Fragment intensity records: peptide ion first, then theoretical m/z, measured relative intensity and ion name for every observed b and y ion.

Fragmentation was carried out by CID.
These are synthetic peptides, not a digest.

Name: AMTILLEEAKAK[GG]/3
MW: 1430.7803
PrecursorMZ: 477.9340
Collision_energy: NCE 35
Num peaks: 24
203.085 150 b(2)
230.648 30 y(3)(2+)
261.156 210 y(1)
266.166 40 y(4)(2+)
304.133 70 b(3)
330.687 50 y(5)(2+)
332.193 140 y(2)
395.209 120 y(6)(2+)
417.217 160 b(4)
451.751 330 y(7)(2+)
460.288 549 y(3)
508.293 450 y(8)(2+)
530.301 90 b(5)
531.325 140 y(4)
550.805 10 b(10)(2+)
564.835 240 y(9)(2+)
586.323 110 b(11)(2+)
615.359 999 y(10)(2+)
643.385 160 b(6)
660.367 350 y(5)
680.879 70 y(11)(2+)
772.427 50 b(7)
789.410 40 y(6)
902.494 10 y(7)

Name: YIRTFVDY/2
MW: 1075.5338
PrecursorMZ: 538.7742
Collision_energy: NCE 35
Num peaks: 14
182.081 320 y(1)
277.155 80 b(2)
297.108 559 y(2)
390.724 30 b(6)(2+)
396.177 70 y(3)
433.256 170 b(3)
448.237 519 b(7)(2+)
457.243 10 y(7)(2+)
644.293 70 y(5)
681.372 180 b(5)
780.440 999 b(6)
800.394 290 y(6)
895.467 779 b(7)
913.478 20 y(7)

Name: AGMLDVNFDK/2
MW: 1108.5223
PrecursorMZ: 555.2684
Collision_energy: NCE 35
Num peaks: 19
260.106 234 b(3)
262.140 78 y(2)
311.663 31 y(5)(2+)
373.190 203 b(4)
409.208 94 y(3)
425.719 62 y(7)(2+)
488.217 203 b(5)
491.239 562 y(8)(2+)
519.750 109 y(9)(2+)
523.251 531 y(4)
587.286 156 b(6)
622.320 250 y(5)
701.329 62 b(7)
737.346 999 y(6)
848.397 172 b(8)
850.430 624 y(7)
963.424 125 b(9)
981.471 78 y(8)
1038.492 31 y(9)

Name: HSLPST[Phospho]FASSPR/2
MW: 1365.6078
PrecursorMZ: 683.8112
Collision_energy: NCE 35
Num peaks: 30
225.098 340 b(2)
272.172 160 y(2)
332.674 40 y(6)(2+)
338.182 420 b(3)
352.144 30 b(6)(2+)
359.204 150 y(3)
423.181 40 y(7)(2+)
425.678 30 b(7)(2+)
435.235 20 b(4)
446.236 170 y(4)
504.713 40 b(9)(2+)
515.224 260 y(9)(2+)
517.273 230 y(5)
522.267 60 b(5)
548.229 100 b(10)(2+)
571.766 190 y(10)(2+)
596.755 70 b(11)(2+)
615.282 90 y(11)(2+)
664.341 539 y(6)
703.281 20 b(6)
845.355 50 y(7)
850.349 40 b(7)
921.387 70 b(8)
932.387 210 y(8)
1008.419 60 b(9)
1029.440 999 y(9)
1095.451 50 b(10)
1142.524 310 y(10)
1192.503 40 b(11)
1229.556 100 y(11)

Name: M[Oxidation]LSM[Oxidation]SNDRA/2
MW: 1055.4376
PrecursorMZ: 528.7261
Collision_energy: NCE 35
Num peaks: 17
246.156 80 y(2)
261.127 280 b(2)
348.159 80 b(3)
355.150 20 y(6)(2+)
361.183 60 y(3)
398.666 80 y(7)(2+)
455.208 20 y(8)(2+)
475.226 230 y(4)
484.202 320 b(8)(2+)
495.194 70 b(4)
562.258 210 y(5)
582.226 20 b(5)
696.269 20 b(6)
709.293 280 y(6)
796.325 999 y(7)
811.296 40 b(7)
909.409 50 y(8)

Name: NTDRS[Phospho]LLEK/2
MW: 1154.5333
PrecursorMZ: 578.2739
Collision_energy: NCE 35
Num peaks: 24
216.098 140 b(2)
244.117 50 b(4)(2+)
251.665 20 y(4)(2+)
276.155 300 y(2)
327.616 20 b(5)(2+)
331.125 100 b(3)
335.165 40 y(5)(2+)
384.158 180 b(6)(2+)
389.239 410 y(3)
413.215 380 y(6)(2+)
440.700 60 b(7)(2+)
470.729 390 y(7)(2+)
487.226 130 b(4)
502.324 350 y(4)
505.221 170 b(8)(2+)
521.252 999 y(8)(2+)
654.224 150 b(5)
669.322 490 y(5)
767.308 50 b(6)
825.423 220 y(6)
880.392 430 b(7)
940.450 110 y(7)
1009.435 689 b(8)
1041.498 20 y(8)